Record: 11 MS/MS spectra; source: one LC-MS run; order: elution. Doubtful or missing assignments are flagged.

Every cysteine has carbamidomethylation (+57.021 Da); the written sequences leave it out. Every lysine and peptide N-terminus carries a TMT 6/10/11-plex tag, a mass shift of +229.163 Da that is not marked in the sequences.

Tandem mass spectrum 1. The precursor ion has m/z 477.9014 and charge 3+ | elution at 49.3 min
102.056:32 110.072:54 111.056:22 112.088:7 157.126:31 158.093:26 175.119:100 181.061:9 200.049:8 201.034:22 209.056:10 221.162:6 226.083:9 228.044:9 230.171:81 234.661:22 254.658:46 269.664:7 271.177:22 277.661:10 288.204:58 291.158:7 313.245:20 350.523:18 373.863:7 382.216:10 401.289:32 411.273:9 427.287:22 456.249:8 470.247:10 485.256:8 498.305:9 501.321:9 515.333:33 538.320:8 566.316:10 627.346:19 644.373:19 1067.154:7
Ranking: not identified

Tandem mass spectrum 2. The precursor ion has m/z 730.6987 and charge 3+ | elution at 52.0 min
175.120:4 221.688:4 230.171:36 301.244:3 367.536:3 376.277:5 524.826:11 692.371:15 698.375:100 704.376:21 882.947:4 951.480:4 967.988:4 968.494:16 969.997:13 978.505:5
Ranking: unknown

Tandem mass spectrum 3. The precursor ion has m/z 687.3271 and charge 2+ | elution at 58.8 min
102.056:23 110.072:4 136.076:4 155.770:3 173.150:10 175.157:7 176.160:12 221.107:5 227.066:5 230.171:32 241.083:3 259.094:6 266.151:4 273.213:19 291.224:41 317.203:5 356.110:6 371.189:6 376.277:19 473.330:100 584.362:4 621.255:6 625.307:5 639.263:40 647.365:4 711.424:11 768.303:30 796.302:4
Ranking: none found

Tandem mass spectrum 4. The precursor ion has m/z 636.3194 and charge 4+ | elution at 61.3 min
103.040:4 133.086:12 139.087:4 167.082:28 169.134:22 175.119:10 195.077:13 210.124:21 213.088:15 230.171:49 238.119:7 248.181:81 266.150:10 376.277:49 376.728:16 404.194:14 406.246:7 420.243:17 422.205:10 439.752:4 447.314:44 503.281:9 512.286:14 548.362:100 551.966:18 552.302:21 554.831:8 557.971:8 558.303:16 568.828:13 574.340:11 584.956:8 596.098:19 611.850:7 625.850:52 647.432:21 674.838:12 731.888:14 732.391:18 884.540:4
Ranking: no reliable match

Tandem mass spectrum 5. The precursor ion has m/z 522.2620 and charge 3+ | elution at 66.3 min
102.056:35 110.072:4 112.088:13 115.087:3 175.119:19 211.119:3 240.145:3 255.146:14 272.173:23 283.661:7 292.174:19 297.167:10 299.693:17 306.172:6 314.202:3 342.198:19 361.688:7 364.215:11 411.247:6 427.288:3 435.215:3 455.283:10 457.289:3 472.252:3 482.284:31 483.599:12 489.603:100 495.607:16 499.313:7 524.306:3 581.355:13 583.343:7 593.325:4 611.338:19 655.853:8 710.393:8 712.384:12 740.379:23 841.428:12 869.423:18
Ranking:
* MDSEYEIGHVR, probability 0.70
* none of these, probability 0.30
Assigned peaks:
102.056 → immonium E
110.072 → immonium H
112.088 → immonium R-NH3
175.119 → y1
411.247 → y3
581.355 → y5
710.393 → y6

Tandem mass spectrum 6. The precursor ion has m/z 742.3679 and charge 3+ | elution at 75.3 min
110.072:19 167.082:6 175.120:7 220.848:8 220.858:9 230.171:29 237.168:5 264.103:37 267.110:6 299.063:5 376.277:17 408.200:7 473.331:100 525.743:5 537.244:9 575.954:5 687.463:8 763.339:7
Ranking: not identified

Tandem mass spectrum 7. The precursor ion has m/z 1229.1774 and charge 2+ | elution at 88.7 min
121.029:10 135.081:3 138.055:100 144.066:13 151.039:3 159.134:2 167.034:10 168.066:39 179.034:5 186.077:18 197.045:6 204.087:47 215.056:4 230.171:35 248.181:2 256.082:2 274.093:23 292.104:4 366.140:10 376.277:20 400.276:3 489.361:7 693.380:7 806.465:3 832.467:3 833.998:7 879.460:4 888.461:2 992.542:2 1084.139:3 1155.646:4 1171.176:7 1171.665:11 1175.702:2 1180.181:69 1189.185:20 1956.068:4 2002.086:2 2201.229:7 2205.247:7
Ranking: no reliable match

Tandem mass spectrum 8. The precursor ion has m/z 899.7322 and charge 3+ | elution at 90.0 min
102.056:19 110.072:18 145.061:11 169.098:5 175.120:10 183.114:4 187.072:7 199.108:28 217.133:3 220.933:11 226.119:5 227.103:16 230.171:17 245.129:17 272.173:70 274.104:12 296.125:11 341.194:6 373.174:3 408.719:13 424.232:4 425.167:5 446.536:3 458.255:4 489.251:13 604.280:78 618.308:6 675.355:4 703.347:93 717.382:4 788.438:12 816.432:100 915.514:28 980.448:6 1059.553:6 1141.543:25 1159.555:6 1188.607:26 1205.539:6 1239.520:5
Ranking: unassigned

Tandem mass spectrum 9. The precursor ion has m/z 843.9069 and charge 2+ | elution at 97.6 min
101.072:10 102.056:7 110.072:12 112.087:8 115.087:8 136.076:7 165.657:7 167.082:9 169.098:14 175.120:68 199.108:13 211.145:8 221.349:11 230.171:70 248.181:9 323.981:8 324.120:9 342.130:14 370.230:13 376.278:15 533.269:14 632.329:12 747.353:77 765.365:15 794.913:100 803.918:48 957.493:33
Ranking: no peptide assigned

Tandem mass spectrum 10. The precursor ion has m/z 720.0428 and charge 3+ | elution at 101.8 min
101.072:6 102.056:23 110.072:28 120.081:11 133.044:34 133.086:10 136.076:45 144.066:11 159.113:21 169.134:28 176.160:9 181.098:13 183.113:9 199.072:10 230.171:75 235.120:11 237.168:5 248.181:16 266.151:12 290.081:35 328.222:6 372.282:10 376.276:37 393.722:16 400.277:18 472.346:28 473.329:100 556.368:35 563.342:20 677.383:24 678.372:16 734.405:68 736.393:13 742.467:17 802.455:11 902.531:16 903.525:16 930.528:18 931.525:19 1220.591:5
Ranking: none found

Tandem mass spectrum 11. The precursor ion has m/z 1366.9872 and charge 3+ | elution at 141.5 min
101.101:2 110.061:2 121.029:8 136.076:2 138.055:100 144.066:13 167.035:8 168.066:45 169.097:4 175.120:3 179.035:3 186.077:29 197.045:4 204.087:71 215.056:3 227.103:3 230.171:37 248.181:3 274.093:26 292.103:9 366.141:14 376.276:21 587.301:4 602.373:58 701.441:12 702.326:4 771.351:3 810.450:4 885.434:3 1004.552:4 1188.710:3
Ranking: none found

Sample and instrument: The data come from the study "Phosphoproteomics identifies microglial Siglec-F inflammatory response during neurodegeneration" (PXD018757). The sample under study is from Mus musculus. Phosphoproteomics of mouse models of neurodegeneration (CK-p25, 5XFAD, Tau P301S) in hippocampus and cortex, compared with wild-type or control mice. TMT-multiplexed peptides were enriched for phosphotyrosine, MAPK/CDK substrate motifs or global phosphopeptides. Conditions of this sample: method: TMT labelled, phosphopeptide enrichment, LC-MS/MS. Proteins were subjected to digestion with trypsin. These are HCD spectra.